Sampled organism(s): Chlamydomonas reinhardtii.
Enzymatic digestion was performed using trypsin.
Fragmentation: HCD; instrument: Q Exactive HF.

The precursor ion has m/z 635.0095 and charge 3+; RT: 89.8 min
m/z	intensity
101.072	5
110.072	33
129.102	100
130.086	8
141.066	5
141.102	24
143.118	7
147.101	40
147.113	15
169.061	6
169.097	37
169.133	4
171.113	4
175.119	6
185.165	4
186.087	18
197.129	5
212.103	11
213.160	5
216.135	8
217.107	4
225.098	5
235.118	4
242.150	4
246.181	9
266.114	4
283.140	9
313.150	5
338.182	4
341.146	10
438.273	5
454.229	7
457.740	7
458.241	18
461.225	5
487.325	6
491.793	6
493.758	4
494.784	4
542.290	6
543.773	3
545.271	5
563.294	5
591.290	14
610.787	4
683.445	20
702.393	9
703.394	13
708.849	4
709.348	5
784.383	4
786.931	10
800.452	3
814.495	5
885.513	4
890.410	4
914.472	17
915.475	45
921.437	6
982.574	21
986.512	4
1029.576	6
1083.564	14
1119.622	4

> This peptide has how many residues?
The peptide has 17 residues.

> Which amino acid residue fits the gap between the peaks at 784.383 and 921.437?
They sit 137.054 apart, and that matches histidine (H) (residue mass 137.059).

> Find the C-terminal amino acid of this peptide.
That is lysine (K).

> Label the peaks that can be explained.
147.113 (y1) | 246.181 (y2) | 487.325 (y4) | 683.445 (y6) | 814.495 (y7) | 885.513 (y8) | 982.574 (y9) | 491.793 (y9^2) | 1119.622 (y10) | 786.931 (y14^2) | 784.383 (b7) | 921.437 (b8) | 461.225 (b8^2) | 545.271 (b10^2) | 610.787 (b11^2) | 708.849 (b13^2) | 129.102 (y1-18) | 130.086 (y1-17) | 313.150 (b3-18) | 341.146 (internal PNE) | 438.273 (internal PVLQ) | 454.229 (internal PNEL) | 591.290 (internal PNELH) | 101.072 (imm. Q) | 110.072 (imm. H) | 709.348 (b13^2 M+1)

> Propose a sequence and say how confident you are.
DSKPNELHPAMPVLQVK (99%)

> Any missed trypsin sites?
No.

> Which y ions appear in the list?
y1, y2, y4, y6, y7, y8, y9, y10 and y14.